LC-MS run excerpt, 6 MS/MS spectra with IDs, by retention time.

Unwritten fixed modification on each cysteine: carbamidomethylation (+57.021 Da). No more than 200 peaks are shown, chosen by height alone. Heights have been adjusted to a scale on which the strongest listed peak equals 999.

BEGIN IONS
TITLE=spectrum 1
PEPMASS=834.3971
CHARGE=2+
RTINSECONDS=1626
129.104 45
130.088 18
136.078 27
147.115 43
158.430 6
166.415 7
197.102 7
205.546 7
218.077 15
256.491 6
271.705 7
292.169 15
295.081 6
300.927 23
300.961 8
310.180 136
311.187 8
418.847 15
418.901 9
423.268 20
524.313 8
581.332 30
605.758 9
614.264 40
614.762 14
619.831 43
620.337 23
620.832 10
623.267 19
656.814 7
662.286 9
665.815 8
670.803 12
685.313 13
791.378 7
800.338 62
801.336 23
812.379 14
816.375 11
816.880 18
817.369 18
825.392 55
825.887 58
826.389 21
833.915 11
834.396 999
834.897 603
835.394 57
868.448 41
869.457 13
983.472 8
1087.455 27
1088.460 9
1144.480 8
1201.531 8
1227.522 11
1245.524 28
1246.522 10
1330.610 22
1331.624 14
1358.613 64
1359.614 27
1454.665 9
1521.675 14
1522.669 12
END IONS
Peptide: GRGNNGEDGTEGTIYK - confident, 99%
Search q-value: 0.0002
Source protein: Lipid II isoglutaminyl synthase (glutamine-hydrolyzing) subunit GatD (gatD, A0A2X0RZ09)
Location: 170-185
Precursor neutral mass: 1666.780 Da
Interpreted peaks: 147.12 -> y1; 310.18 -> y2; 423.27 -> y3; 524.31 -> y4; 581.33 -> y5; 868.45 -> y8; 983.47 -> y9; 1454.67 -> y14; 685.31 -> b7; 800.34 -> b8; 1087.46 -> b11; 1144.48 -> b12; 1245.52 -> b13; 623.27 -> b13++; 1358.61 -> b14; 1521.68 -> b15; 129.10 -> y1-H2O; 130.09 -> y1-NH3; 292.17 -> y2-H2O; 197.10 -> b2-NH3; 1227.52 -> b13-H2O; 614.26 -> b13-H2O++; 670.80 -> b14-H2O++; 1330.61 -> a14; 825.39 -> prec-H2O++; 834.40 -> prec++; 136.08 -> Y immonium; 614.76 -> b13-H2O++ M+1; 801.34 -> b8 M+1; 825.89 -> prec-H2O++ M+1; 826.39 -> prec-H2O++ M+2; 834.90 -> prec++ M+1; 835.39 -> prec++ M+2; 869.46 -> y8 M+1; 1088.46 -> b11 M+1; 1246.52 -> b13 M+1; 1331.62 -> a14 M+1; 1359.61 -> b14 M+1; 1522.67 -> b15 M+1

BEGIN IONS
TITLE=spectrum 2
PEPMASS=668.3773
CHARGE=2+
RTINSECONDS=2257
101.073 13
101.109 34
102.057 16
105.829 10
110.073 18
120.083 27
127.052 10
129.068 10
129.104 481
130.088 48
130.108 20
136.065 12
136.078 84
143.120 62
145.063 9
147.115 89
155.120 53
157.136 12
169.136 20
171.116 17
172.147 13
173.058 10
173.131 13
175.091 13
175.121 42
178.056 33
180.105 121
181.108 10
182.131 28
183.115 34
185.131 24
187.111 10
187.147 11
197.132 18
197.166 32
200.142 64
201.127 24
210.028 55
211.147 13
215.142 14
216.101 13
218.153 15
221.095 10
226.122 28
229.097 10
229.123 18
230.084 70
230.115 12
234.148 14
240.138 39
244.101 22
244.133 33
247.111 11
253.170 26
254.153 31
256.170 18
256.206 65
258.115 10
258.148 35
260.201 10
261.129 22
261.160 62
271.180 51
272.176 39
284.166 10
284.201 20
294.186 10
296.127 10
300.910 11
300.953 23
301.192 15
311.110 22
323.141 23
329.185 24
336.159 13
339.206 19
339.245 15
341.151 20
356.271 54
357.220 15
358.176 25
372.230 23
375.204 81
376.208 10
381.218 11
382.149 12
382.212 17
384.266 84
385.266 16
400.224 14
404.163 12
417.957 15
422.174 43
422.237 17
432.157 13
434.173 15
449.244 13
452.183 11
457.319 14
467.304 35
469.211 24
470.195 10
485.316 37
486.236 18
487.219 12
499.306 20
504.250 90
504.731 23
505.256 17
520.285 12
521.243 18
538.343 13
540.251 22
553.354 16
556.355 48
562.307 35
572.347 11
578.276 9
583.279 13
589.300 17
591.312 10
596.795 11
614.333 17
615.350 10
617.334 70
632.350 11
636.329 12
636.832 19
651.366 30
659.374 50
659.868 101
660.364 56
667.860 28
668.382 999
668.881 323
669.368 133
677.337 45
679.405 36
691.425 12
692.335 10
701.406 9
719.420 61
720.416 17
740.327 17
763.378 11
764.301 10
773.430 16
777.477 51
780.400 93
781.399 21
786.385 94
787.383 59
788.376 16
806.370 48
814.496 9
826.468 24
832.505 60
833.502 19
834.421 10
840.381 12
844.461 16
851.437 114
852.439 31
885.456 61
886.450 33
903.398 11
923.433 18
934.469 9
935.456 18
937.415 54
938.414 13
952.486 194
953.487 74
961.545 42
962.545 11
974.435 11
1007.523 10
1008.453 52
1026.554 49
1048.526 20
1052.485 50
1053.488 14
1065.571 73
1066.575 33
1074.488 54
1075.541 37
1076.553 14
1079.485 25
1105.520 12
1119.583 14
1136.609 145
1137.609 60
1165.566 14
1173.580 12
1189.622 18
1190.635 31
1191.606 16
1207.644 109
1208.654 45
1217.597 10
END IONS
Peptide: KAALTAYIENNK - confident, 99%
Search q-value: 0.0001
Source protein: Lipid II isoglutaminyl synthase (glutamine-hydrolyzing) subunit GatD (gatD, A0A2X0RZ09)
Location: 78-89
Precursor neutral mass: 1334.740 Da
Interpreted peaks: 147.12 -> y1; 261.16 -> y2; 375.20 -> y3; 504.25 -> y4; 617.33 -> y5; 780.40 -> y6; 851.44 -> y7; 952.49 -> y8; 1065.57 -> y9; 1136.61 -> y10; 1207.64 -> y11; 200.14 -> b2; 271.18 -> b3; 384.27 -> b4; 485.32 -> b5; 556.36 -> b6; 719.42 -> b7; 832.51 -> b8; 961.55 -> b9; 129.10 -> y1-H2O; 130.09 -> y1-NH3; 244.13 -> y2-NH3; 358.18 -> y3-NH3; 486.24 -> y4-H2O; 487.22 -> y4-NH3; 763.38 -> y6-NH3; 934.47 -> y8-H2O; 935.46 -> y8-NH3; 1119.58 -> y10-NH3; 182.13 -> b2-H2O; 183.12 -> b2-NH3; 253.17 -> b3-H2O; 254.15 -> b3-NH3; 467.30 -> b5-H2O; 538.34 -> b6-H2O; 701.41 -> b7-H2O; 814.50 -> b8-H2O; 101.11 -> a1; 172.15 -> a2; 356.27 -> a4; 457.32 -> a5; 691.43 -> a7; 659.37 -> prec-H2O++; 659.87 -> prec-NH3++; 157.14 -> int. AL-CO; 185.13 -> int. AL; 187.15 -> int. LT-CO; 197.13 -> int. LT-H2O; 215.14 -> int. LT; 229.10 -> int. NN; 256.17 -> int. AAL; 336.16 -> int. TAY; 357.22 -> int. AALT; 449.24 -> int. LTAY; 102.06 -> E immonium; 136.08 -> Y immonium; 130.11 -> y1-H2O M+1; 376.21 -> y3 M+1; 385.27 -> b4 M+1; 505.26 -> y4 M+1; 660.36 -> prec-NH3++ M+1; 781.40 -> y6 M+1; 833.50 -> b8 M+1; 852.44 -> y7 M+1; 953.49 -> y8 M+1; 962.55 -> b9 M+1; 1066.58 -> y9 M+1; 1137.61 -> y10 M+1; 1208.65 -> y11 M+1

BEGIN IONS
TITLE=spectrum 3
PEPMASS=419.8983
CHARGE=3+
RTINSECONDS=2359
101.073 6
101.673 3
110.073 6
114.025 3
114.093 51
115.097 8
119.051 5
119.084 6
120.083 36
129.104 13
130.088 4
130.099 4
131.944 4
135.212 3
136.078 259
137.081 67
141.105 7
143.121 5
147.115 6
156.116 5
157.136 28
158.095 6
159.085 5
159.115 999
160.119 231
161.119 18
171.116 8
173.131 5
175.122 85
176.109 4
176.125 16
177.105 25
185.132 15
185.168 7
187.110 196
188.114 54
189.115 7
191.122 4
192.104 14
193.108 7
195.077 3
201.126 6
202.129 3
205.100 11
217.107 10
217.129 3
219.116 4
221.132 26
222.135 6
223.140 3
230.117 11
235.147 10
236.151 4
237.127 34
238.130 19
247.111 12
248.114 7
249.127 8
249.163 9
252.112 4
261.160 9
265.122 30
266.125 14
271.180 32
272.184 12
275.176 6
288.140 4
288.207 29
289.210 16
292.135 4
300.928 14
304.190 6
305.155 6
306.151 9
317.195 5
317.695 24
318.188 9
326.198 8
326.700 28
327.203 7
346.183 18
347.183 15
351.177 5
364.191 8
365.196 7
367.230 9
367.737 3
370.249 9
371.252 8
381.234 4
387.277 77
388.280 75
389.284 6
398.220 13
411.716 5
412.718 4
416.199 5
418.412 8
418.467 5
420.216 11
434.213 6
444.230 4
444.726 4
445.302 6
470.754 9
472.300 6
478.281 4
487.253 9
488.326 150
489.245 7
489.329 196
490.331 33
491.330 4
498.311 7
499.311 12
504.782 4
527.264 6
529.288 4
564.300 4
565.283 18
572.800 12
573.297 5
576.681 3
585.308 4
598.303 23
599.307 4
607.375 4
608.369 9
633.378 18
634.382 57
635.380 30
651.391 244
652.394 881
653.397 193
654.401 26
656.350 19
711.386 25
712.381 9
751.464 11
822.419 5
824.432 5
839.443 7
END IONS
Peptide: IGFTQLAEHNK - fairly confident, 90%
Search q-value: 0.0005
Source protein: Glyoxalase/bleomycin resistance/extradiol dioxygenase family protein (CNY62_04665, A0A1D2LUW3)
Location: 26-36
Precursor neutral mass: 1256.673 Da
Interpreted peaks: 147.12 -> y1; 261.16 -> y2; 398.22 -> y3; 527.26 -> y4; 598.30 -> y5; 711.39 -> y6; 839.44 -> y7; 470.75 -> y8++; 572.80 -> y10++; 129.10 -> y1-H2O; 130.09 -> y1-NH3; 822.42 -> y7-NH3; 411.72 -> y7-NH3++; 110.07 -> H immonium; 120.08 -> F immonium; 573.30 -> y10++ M+1; 599.31 -> y5 M+1

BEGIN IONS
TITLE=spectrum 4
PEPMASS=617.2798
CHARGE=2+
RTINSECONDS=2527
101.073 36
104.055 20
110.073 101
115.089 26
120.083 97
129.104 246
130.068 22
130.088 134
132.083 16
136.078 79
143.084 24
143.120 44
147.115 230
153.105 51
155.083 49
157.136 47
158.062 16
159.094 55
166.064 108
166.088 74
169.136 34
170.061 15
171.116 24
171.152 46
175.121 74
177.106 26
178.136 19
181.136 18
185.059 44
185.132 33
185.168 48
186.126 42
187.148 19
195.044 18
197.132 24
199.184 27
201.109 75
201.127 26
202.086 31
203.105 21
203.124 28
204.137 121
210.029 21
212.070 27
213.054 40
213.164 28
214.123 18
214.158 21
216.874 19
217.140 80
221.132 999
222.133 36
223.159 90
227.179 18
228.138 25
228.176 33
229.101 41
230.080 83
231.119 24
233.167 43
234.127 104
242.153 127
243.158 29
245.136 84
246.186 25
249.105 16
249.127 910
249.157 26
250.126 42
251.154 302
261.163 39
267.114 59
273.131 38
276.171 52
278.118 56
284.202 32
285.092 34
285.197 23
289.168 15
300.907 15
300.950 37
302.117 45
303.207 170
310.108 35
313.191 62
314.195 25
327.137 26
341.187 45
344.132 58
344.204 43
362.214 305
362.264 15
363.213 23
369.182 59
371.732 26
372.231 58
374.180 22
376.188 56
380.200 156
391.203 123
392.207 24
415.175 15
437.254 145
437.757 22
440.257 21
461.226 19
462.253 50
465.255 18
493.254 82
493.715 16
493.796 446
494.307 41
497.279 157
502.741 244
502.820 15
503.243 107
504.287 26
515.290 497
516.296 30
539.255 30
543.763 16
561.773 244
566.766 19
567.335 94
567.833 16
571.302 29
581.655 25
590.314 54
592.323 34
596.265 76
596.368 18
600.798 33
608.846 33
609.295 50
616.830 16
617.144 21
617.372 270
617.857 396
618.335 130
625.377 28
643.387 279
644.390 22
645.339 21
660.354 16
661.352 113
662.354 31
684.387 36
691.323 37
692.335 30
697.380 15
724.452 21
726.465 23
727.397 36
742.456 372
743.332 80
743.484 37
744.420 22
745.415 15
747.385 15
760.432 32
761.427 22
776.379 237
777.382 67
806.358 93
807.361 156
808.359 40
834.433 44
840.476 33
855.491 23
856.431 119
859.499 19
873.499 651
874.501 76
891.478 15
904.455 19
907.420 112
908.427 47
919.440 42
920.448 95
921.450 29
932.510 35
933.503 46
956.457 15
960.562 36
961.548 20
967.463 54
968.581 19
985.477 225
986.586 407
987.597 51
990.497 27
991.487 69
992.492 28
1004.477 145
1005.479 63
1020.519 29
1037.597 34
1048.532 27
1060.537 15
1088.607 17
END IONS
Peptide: DNPMDAQWTR - fairly confident, 90%
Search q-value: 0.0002
Precursor neutral mass: 1232.545 Da
Interpreted peaks: 175.12 -> y1; 276.17 -> y2; 462.25 -> y3; 590.31 -> y4; 661.35 -> y5; 776.38 -> y6; 907.42 -> y7; 1004.48 -> y8; 502.74 -> y8++; 230.08 -> b2; 327.14 -> b3; 212.07 -> b2-H2O; 213.05 -> b2-NH3; 310.11 -> b3-NH3; 202.09 -> a2; 101.07 -> Q immonium; 104.06 -> M immonium; 159.09 -> W immonium; 503.24 -> y8++ M+1; 662.35 -> y5 M+1; 777.38 -> y6 M+1; 908.43 -> y7 M+1; 1005.48 -> y8 M+1
Probable second peptide in the scan: TFIMVKPDGVK, 2+, precursor 617.86. Ions: 147.12 -> y1; 246.19 -> y2; 249.13 -> b2; 303.21 -> y3; 362.21 -> b3; 493.25 -> b4; 515.29 -> y5; 592.32 -> b5; 643.39 -> y6; 742.46 -> y7; 873.50 -> y8; 932.51 -> b8; 986.59 -> y9

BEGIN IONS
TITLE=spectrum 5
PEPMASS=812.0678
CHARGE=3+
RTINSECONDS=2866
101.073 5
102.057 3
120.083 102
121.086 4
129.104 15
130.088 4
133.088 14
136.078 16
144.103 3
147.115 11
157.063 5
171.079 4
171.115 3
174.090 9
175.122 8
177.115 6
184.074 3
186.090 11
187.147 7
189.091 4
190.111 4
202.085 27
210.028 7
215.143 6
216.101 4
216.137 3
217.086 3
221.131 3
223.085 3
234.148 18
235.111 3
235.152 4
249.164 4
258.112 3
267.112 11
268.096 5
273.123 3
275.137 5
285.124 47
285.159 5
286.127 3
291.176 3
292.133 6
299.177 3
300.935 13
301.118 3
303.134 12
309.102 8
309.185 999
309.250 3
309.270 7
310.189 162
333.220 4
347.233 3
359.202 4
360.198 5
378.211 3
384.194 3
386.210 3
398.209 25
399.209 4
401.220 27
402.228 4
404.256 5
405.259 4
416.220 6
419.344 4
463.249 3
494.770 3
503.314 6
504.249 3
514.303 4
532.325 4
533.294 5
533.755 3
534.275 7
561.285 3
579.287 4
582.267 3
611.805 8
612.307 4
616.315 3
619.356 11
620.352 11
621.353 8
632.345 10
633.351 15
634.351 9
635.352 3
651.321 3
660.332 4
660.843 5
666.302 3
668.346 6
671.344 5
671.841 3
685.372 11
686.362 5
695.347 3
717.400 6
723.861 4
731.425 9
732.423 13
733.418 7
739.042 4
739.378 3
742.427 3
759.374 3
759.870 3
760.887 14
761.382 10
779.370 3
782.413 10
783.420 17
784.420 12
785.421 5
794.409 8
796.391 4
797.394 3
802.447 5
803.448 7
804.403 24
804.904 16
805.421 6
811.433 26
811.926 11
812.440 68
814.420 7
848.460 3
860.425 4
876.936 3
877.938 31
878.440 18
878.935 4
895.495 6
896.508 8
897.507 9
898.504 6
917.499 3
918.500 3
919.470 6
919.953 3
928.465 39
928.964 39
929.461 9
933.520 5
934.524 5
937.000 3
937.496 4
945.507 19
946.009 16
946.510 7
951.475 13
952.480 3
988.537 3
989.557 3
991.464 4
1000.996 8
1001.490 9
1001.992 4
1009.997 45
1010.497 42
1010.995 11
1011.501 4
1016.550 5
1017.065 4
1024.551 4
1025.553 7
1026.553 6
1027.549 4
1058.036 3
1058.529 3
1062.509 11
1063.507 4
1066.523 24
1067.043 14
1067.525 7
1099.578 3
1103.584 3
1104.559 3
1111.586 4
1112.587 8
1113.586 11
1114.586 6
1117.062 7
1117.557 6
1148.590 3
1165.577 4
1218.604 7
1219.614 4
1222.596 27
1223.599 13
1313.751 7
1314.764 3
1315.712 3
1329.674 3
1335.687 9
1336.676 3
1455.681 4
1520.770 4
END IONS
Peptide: NSTLYTFSGQIGVDHEGNIPER - confident, 99%
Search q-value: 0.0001
Precursor neutral mass: 2433.182 Da
Interpreted peaks: 175.12 -> y1; 401.22 -> y3; 514.30 -> y4; 685.37 -> y6; 814.42 -> y7; 951.48 -> y8; 533.76 -> y9++; 1165.58 -> y10; 1222.60 -> y11; 611.81 -> y11++; 1335.69 -> y12; 668.35 -> y12++; 1520.77 -> y14; 760.89 -> y14++; 804.40 -> y15++; 877.94 -> y16++; 928.47 -> y17++; 1010.00 -> y18++; 1117.06 -> y20++; 202.09 -> b2; 303.13 -> b3; 416.22 -> b4; 579.29 -> b5; 384.19 -> y3-NH3; 723.86 -> y13-NH3++; 919.95 -> y17-NH3++; 1001.00 -> y18-H2O++; 184.07 -> b2-H2O; 285.12 -> b3-H2O; 398.21 -> b4-H2O; 174.09 -> a2; 275.14 -> a3; 273.12 -> int. SGQ; 285.16 -> int. GNI; 292.13 -> int. FSG; 299.18 -> int. GQI; 301.12 -> int. EGN; 360.20 -> int. TLY-H2O; 378.21 -> int. TLY; 386.21 -> int. SGQI; 101.07 -> Q immonium; 102.06 -> E immonium; 120.08 -> F immonium; 136.08 -> Y immonium; 121.09 -> F immonium M+1; 286.13 -> b3-H2O M+1; 399.21 -> b4-H2O M+1; 612.31 -> y11++ M+1; 804.90 -> y15++ M+1; 878.44 -> y16++ M+1; 878.94 -> y16++ M+2; 928.96 -> y17++ M+1; 929.46 -> y17++ M+2; 952.48 -> y8 M+1; 1001.49 -> y18-H2O++ M+1; 1001.99 -> y18-H2O++ M+2; 1010.50 -> y18++ M+1; 1011.00 -> y18++ M+2; 1011.50 -> y18++ M+3; 1117.56 -> y20++ M+1; 1223.60 -> y11 M+1

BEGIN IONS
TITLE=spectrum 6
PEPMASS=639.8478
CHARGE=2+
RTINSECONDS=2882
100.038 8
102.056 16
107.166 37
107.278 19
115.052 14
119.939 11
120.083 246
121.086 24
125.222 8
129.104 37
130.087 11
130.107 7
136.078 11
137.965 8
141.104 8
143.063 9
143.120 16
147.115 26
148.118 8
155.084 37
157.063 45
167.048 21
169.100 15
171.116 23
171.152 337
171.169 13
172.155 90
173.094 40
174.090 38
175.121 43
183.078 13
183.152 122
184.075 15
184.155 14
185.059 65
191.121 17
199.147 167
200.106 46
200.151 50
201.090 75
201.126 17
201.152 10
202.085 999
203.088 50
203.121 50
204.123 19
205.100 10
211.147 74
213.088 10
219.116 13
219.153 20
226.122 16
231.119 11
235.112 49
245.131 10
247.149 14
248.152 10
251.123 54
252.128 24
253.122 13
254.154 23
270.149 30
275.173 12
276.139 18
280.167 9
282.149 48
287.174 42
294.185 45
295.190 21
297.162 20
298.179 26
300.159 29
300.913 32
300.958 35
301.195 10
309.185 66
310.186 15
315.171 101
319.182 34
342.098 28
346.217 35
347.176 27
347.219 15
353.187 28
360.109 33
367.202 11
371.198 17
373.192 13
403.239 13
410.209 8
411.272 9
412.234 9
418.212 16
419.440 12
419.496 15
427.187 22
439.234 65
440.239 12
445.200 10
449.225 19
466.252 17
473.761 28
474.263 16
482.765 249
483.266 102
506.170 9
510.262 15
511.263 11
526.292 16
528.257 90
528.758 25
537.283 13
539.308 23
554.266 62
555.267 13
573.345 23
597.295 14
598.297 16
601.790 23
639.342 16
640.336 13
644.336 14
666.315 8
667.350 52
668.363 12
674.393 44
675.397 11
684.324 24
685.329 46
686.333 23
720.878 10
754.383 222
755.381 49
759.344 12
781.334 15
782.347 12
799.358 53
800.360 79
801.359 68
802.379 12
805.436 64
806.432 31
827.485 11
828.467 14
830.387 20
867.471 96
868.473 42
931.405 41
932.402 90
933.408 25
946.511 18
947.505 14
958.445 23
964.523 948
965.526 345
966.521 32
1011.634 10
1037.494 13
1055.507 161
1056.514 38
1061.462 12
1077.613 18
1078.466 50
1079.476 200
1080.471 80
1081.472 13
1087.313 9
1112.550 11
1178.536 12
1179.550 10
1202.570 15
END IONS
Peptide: SNIPLSIDTYR - confident, 99%
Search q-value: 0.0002
Source protein: Dihydropteroate synthase (folP, A0A2X0SDD4)
Location: 85-95
Precursor neutral mass: 1277.681 Da
Interpreted peaks: 175.12 -> y1; 439.23 -> y3; 554.27 -> y4; 667.35 -> y5; 754.38 -> y6; 867.47 -> y7; 964.52 -> y8; 482.77 -> y8++; 1077.61 -> y9; 539.31 -> y9++; 202.09 -> b2; 315.17 -> b3; 946.51 -> y8-H2O; 473.76 -> y8-H2O++; 184.08 -> b2-H2O; 185.06 -> b2-NH3; 297.16 -> b3-H2O; 174.09 -> a2; 287.17 -> a3; 183.15 -> int. IP-CO; 201.13 -> int. LS; 211.15 -> int. IP; 298.18 -> int. PLS; 526.29 -> int. PLSID; 136.08 -> Y immonium; 184.16 -> int. IP-CO M+1; 203.09 -> b2 M+1; 440.24 -> y3 M+1; 474.26 -> y8-H2O++ M+1; 483.27 -> y8++ M+1; 555.27 -> y4 M+1; 755.38 -> y6 M+1; 868.47 -> y7 M+1; 965.53 -> y8 M+1; 966.52 -> y8 M+2
Probable second peptide in the scan: VVFMDSSTDFK, 2+, precursor 638.31. Ions: 147.12 -> y1; 199.15 -> b2; 294.19 -> y2; 346.22 -> b3; 510.26 -> y4; 597.30 -> y5; 799.36 -> y7

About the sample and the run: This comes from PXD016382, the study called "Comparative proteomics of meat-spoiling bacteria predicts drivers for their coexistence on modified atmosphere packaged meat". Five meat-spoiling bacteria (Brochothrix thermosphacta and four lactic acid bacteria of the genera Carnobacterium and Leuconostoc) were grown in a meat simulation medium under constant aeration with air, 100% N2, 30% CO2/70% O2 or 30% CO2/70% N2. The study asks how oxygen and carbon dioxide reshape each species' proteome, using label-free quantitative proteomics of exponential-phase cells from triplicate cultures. Sample conditions: material: bacterial cells; medium: meat simulation medium; time: exponential growth phase. Peptides were produced with trypsin as the protease. Mass spectrometer Q Exactive HF-X, fragmentation HCD.